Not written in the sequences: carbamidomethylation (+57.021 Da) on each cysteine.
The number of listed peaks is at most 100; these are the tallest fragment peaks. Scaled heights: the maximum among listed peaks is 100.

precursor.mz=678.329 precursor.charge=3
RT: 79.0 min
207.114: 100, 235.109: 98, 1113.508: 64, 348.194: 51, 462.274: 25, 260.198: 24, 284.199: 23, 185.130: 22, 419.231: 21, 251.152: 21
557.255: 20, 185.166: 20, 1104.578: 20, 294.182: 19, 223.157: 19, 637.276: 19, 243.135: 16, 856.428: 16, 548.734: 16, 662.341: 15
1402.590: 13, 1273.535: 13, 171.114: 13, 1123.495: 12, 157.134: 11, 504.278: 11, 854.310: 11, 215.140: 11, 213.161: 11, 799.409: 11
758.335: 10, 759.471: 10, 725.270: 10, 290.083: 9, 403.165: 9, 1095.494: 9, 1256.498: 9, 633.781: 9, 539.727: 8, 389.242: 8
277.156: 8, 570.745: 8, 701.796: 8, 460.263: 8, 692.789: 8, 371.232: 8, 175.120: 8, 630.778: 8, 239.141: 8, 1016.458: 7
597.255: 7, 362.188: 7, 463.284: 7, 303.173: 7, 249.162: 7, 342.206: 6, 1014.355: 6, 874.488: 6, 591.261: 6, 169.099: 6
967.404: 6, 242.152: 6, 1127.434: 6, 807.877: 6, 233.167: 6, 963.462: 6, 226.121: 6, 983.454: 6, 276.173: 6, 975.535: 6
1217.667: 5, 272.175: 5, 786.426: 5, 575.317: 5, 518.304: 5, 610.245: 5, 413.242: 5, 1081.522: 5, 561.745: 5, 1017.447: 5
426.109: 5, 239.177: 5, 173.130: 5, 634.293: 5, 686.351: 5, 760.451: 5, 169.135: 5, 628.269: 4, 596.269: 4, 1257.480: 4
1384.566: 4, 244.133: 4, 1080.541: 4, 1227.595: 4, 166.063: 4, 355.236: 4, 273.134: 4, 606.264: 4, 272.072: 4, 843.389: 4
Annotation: {"y2 +IK": 260.198, "y3 +E": 389.242, "y4 +N(deam)": 504.278, "y5 +A": 575.317, "y6 +S": 662.341, "y7 +H": 799.409, "y8 +G": 856.428, "y9 +C": 1016.458, "y10 +P": 1113.508, "y10^2": 557.255, "y11 +C": 1273.535, "y11^2": 637.276, "y12 +E": 1402.590, "y12^2": 701.796, "y13^2 +I": 758.335, "y14^2 +V": 807.877, "y15^2 +A": 843.389, "b2 +AY": 235.109, "b3 +L": 348.194, "b4 +A": 419.231, "b5 +V": 518.304, "y3-H2O": 371.232, "y10-H2O": 1095.494, "y10-NH3^2": 548.734, "y11-NH3": 1256.498, "y11-H2O^2": 628.269, "y12-H2O": 1384.566, "y12-H2O^2": 692.789, "a2": 207.114, "LA-CO internal": 157.134, "AV internal": 171.114, "LA internal": 185.130, "VI-CO internal": 185.166, "VI internal": 213.161, "IE-CO internal": 215.140, "IE internal": 243.135, "YL-CO internal": 249.162, "EC-H2O internal": 272.072, "YL internal": 277.156, "LAV internal": 284.199, "EC internal": 290.083, "VIE internal": 342.206, "IEC internal": 403.165, "AVIE internal": 413.242, "PCGHSA internal": 610.245}
Leading candidate: AYLAVIECPCGHSAN(deam)EIK (prob. 90%)
Modified residues: deamidation on N15
Chemical formula: C87H137N23O29S2
Calculated mass: 2031.9394 Da

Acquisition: The material is from Bombyx mori. The sample: material: whole animal; time: egg, freshly laid (white); stage: egg. Proteins were cut into peptides with trypsin. The measurements used Orbitrap Exploris 480 as the mass spectrometer and HCD for fragmentation.